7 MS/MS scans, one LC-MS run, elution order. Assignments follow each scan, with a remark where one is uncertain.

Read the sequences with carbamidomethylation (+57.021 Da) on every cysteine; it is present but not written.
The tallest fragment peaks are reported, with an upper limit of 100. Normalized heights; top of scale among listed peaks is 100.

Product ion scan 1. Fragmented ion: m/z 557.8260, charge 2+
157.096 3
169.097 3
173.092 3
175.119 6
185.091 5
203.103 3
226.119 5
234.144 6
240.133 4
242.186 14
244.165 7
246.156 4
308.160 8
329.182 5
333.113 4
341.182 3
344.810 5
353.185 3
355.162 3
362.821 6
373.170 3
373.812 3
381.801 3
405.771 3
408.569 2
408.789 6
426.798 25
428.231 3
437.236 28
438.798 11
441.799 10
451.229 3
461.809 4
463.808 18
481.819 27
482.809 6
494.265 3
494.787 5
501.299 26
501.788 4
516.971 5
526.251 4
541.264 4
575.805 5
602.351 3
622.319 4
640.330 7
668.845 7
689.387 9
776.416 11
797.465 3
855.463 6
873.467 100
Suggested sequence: IKPSSTPAVSK - 0.95
Formula: C49H87N13O16
Peak identities:
ion	m/z
y9	873.467
y9++	437.236
y5	501.299
b2	242.186
y8	776.416
y7	689.387
y2	234.144
y9-H2O	855.463
int. PS	185.091
int. PSSTPA	541.264
int. PS-CO	157.096
y6	602.351
int. PA	169.097
y9-H2O++	428.231
int. PSST	373.170

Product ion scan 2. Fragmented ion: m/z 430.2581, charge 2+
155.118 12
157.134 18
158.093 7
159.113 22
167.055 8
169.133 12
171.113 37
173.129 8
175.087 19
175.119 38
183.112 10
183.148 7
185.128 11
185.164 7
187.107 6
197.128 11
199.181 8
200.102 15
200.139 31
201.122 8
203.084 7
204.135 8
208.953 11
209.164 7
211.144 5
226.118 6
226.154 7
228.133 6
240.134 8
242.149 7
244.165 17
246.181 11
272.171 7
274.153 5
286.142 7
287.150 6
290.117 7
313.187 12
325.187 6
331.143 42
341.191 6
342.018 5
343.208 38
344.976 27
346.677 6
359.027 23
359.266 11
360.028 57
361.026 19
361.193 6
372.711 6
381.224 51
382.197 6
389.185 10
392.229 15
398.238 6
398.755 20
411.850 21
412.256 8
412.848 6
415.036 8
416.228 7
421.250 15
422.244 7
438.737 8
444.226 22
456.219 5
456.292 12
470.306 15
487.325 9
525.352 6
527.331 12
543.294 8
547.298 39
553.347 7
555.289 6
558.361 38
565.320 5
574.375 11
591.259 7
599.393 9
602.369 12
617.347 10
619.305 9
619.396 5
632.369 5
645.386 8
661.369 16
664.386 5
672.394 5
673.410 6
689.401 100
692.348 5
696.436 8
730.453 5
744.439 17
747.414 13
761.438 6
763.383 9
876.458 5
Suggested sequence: AVMAQLVK - 0.75
Peak identities:
ion	m/z
y6	689.401
y5	558.361
b2	171.113
y4++	244.165
p-H2O++	421.250
y2	246.181
y3	359.266
y4	487.325

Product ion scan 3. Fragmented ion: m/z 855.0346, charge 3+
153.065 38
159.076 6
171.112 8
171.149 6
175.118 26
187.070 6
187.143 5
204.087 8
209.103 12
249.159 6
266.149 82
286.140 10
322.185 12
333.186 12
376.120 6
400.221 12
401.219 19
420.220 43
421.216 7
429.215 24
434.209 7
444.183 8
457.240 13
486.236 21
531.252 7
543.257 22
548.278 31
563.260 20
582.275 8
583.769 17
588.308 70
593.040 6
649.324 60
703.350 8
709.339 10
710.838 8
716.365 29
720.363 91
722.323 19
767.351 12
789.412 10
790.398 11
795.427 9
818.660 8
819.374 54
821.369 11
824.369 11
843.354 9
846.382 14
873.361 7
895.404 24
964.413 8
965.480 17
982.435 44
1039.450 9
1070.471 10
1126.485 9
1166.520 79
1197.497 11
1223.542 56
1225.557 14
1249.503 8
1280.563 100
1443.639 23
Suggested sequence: not identified

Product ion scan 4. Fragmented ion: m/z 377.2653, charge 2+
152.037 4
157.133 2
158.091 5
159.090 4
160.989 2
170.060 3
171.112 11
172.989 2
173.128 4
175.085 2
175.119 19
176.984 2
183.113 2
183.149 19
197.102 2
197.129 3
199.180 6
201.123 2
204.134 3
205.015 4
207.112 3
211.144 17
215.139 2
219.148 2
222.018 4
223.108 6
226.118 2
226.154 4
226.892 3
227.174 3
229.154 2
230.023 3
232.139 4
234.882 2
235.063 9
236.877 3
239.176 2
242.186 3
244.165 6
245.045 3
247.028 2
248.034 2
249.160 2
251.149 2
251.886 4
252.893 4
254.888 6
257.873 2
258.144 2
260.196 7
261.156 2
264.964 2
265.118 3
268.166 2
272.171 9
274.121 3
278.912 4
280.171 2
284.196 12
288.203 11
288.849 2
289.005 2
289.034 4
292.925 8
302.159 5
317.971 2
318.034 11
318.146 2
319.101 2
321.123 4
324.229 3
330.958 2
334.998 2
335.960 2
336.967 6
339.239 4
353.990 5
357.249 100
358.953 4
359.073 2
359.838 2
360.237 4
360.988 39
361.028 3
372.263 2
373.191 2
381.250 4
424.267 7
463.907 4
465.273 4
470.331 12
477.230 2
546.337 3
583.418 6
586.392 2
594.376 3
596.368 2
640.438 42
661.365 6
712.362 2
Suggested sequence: LGLIPIK - 0.65
Peak identities:
ion	m/z
y3	357.249
y6	640.438
y4	470.331
b3	284.196
b2	171.112
y2	260.196
y5	583.418
int. GLIP	381.250
y3-H2O	339.239
int. LIP	324.229
y2-H2O	242.186

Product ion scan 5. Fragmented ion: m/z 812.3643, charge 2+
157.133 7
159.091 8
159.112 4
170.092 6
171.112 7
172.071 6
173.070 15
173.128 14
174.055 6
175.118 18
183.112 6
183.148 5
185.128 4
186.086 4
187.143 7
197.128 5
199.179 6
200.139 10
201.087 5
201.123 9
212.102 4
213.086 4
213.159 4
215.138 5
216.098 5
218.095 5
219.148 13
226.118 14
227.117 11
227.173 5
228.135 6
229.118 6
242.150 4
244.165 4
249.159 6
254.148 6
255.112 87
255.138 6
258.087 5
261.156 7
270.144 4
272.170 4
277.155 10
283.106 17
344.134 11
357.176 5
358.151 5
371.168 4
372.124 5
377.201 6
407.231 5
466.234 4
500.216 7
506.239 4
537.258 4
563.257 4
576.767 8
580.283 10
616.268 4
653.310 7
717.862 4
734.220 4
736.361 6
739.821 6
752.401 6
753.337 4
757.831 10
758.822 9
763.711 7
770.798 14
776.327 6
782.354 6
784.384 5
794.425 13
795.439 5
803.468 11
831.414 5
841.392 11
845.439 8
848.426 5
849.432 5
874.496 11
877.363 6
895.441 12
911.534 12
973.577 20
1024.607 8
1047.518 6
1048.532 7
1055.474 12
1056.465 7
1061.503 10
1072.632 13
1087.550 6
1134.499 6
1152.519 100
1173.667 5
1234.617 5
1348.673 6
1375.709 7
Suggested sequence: none found

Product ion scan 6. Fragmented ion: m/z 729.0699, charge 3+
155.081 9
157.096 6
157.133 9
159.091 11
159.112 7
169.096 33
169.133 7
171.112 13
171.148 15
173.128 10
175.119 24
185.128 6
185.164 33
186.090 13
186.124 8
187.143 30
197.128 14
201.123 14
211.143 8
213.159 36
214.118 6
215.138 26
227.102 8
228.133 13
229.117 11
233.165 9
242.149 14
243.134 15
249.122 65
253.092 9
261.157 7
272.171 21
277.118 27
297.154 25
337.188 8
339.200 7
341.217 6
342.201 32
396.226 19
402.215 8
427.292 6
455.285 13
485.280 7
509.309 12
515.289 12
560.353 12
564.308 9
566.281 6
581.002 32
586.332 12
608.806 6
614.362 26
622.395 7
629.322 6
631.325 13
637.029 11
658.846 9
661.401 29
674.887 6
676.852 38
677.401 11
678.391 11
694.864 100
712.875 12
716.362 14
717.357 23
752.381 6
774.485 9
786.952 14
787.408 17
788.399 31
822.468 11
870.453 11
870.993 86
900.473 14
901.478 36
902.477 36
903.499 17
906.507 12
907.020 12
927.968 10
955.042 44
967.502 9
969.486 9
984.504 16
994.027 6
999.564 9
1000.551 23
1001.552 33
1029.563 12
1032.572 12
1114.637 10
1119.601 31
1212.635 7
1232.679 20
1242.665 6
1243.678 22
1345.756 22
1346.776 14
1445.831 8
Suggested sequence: FEPAPAQVLLSEEITGSLRK - 0.99
Formula: C98H161N25O31
Peak identities:
ion	m/z
y16++	870.993
a2	249.122
y18++	955.042
y10	1119.601
y6	661.401
b2	277.118
int. PAQ	297.154
y12	1345.756
y5-NH3++	272.171
y11	1232.679
int. PAQV	396.226
y14++	786.952
y17++	906.507
y5	560.353
int. PAQVL	509.309
y9	1032.572
y15++	822.468
y18+++	637.029
y7	774.485
int. PAPA	337.188
int. PAQVLL	622.395
int. QVL	341.217

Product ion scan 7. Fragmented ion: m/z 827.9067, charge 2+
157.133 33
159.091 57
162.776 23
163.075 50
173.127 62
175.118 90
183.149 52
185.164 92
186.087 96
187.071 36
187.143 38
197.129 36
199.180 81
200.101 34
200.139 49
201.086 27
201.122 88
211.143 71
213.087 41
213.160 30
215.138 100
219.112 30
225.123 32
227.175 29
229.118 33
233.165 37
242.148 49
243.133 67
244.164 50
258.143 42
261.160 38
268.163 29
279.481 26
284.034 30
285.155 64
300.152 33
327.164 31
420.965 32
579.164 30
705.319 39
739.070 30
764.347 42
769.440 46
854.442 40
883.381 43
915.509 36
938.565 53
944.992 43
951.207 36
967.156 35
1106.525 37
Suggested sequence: not identified

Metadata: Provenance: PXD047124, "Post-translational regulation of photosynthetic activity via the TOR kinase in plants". Organism of origin: Nicotiana benthamiana. Sample details: material: leaf; treatment: AZD-8055 (TOR inhibitor); dose: 10 µM. Protease used: trypsin. The peptide ions were fragmented by HCD; the mass spectrometer was Q Exactive.